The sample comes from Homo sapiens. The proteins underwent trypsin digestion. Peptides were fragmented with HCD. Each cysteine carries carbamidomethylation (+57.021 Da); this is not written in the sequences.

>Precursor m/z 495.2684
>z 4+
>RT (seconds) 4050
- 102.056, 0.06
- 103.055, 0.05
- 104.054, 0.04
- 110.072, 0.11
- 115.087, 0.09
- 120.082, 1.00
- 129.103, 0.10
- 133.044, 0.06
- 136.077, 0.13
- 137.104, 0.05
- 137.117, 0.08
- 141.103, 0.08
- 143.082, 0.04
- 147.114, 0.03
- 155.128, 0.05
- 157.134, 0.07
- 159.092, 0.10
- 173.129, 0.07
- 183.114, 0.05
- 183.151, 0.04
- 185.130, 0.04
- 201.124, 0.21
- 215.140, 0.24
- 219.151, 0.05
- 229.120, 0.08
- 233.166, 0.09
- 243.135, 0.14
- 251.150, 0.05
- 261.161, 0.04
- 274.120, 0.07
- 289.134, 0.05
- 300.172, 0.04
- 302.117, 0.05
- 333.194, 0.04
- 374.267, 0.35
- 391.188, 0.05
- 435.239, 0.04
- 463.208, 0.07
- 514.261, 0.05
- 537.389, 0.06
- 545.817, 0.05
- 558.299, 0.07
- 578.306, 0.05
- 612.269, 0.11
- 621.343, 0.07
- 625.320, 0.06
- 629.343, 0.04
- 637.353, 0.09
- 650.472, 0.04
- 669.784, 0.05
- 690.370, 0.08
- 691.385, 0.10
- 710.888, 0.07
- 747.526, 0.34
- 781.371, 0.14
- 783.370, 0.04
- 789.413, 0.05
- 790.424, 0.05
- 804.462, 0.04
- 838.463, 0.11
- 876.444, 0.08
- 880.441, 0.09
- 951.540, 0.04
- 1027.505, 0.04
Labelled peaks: 120.082 imm. F, 781.371 y6, 110.072 imm. H, 838.463 b8, 129.103 y1-H2O, 880.441 y7, 233.166 a2, 621.343 y5, 133.044 imm. C(cam), 514.261 y8++, 391.188 y6++, 951.540 b9, 1027.505 y8, 261.161 b2, 435.239 y3, 147.114 y1
Interpretation: FLLHGVGNIFVCSVCKK
Conf.: confident
Modifications: only the fixed ones; Chemical formula: C90H144N24O22S2; Monoisotopic mass: 1977.0328 Da; Precursor error: +5.9 ppm; Intensity explained: 35%; Protein: PR domain zinc finger protein 2 (PRDM2, Q13029); Residues: 1182-1198; Neutral mass: 1977.044 Da